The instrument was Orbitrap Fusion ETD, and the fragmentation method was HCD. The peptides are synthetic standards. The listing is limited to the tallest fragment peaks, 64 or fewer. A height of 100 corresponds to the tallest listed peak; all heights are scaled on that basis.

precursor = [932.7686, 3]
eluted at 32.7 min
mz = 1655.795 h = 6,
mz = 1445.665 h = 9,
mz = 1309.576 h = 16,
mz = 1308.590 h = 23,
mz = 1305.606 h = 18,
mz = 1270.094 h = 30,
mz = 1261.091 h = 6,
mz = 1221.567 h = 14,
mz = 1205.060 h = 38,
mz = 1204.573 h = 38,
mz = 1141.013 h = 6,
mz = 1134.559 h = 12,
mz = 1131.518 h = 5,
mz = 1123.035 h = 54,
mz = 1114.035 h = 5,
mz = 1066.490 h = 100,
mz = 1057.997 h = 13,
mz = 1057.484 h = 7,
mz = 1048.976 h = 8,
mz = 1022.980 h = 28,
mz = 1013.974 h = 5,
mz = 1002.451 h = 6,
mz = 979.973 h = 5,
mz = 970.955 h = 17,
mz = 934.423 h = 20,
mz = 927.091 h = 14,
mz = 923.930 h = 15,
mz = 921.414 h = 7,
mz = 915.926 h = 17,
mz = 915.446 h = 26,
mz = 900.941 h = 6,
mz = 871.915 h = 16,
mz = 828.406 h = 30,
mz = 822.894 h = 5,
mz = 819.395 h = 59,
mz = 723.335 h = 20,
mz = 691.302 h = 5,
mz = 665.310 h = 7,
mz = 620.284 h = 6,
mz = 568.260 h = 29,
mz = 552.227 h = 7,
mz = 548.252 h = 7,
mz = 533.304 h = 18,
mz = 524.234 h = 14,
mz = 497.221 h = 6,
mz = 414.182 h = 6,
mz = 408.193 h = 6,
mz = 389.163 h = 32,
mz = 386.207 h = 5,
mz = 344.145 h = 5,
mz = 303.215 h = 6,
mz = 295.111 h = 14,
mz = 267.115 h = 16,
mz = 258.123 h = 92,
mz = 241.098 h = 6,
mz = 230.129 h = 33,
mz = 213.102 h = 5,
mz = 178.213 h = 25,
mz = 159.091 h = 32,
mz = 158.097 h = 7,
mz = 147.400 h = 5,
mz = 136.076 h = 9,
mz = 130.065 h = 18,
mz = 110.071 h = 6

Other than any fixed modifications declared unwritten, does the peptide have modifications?
The answer is no.

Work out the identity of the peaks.
m/z 303.215: y2 +RK
m/z 533.304: y4 +TE
m/z 819.395: y7 +GND
m/z 934.423: y8 +D
m/z 1221.567: y11 +STV
m/z 1308.590: y12 +S
m/z 1445.665: y13 +H
m/z 723.335: y13^2
m/z 1655.795: y15 +PI
m/z 828.406: y15^2
m/z 871.915: y16^2 +S
m/z 915.446: y17^2 +S
m/z 1022.980: y19^2 +SQ
m/z 1066.490: y20^2 +S
m/z 1123.035: y21^2 +L
m/z 1204.573: y22^2 +Y
m/z 1270.094: y23^2 +M
m/z 1305.606: y24^2 +A
m/z 258.123: b2 +WA
m/z 389.163: b3 +M
m/z 552.227: b4 +Y
m/z 665.310: b5 +L
m/z 970.955: y18-NH3^2
m/z 1013.974: y19-H2O^2
m/z 1057.484: y20-H2O^2
m/z 1057.997: y20-NH3^2
m/z 1114.035: y21-H2O^2
m/z 1261.091: y23-H2O^2
m/z 230.129: a2
m/z 524.234: a4
m/z 927.091: prec-NH3^3
m/z 267.115: MY-CO internal
m/z 295.111: MY internal
m/z 408.193: MYL internal
m/z 110.071: H immonium
m/z 136.076: Y immonium
m/z 159.091: W immonium
m/z 1205.060: y22^2+i
m/z 1309.576: y12+i

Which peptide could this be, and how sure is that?
* WAMYLSSQSSPIHSSTVDGNDTERK	99%